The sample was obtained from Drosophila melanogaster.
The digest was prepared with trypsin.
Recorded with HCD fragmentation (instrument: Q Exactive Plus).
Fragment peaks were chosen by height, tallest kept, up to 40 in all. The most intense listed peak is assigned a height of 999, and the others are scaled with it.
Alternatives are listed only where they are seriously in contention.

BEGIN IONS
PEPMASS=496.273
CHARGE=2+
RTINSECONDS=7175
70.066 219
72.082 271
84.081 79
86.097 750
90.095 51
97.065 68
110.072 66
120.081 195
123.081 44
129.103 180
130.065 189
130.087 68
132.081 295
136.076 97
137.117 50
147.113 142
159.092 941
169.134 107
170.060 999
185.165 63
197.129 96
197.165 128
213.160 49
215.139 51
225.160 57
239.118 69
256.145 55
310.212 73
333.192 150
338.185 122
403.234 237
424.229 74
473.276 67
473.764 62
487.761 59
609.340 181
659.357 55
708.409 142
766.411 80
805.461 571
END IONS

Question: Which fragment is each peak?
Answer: 70.07 is immonium P, 72.08 is immonium V, 84.08 is immonium K-NH3, 86.10 is immonium L/I, 129.10 is y1-H2O, 130.09 is y1-NH3, 136.08 is immonium Y, 147.11 is y1, 159.09 is immonium W, 169.13 is int(PV-CO), 185.17 is int(VL-CO), 197.13 is int(PV), 213.16 is int(VL), 256.15 is a2, 310.21 is int(PVL), 333.19 is y2, 403.23 is y6++, 473.28 is int(PVLY), 487.76 is prec-NH3++, 609.34 is y4, 659.36 is b5, 708.41 is y5, 805.46 is y6

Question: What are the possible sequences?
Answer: WPVLYWK (confidence 99%)

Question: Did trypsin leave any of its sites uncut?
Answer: Zero.

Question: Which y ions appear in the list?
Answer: y1, y2, y4, y5 and y6.

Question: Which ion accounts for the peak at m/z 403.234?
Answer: mz=403.234; ion=y6++; description=the last 6 residues (PVLYWK), charge 2+